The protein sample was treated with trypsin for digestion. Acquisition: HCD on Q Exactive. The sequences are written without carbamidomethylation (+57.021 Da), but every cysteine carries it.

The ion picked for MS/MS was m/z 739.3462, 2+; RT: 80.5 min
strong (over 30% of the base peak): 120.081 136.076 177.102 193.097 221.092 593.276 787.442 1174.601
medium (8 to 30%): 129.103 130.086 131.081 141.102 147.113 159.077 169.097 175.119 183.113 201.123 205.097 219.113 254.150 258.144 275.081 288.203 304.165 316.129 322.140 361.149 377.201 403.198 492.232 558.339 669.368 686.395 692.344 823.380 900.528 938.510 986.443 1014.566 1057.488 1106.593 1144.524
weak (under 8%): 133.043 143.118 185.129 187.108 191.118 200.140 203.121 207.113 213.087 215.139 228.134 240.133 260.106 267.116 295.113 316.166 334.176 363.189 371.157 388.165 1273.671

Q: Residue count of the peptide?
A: Its length is 13 residues.

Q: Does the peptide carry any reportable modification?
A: No, none to report.

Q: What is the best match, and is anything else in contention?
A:
- GYLSAYMVTDTEK - confident

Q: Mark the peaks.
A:
129.103 y1-H2O
130.086 y1-NH3
136.076 Y immonium
147.113 y1
193.097 a2
221.092 b2
258.144 y2-H2O
316.166 b3-H2O
322.140 SAY internal
334.176 b3
377.201 y3
403.198 b4-H2O
492.232 y4
593.276 y5
692.344 y6
823.380 y7
986.443 y8
1057.488 y9
1144.524 y10

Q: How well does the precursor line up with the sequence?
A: The theoretical value, m/z 739.3476, yields a relative error of -1.9 ppm.

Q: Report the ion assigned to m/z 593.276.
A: Ion: y5. m/z: 593.276. Corresponds to the last 5 residues (TDTEK), charge 1+.

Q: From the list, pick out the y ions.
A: y1, y3, y4, y5, y6, y7, y8, y9 and y10.

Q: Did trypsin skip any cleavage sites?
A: Count: 0.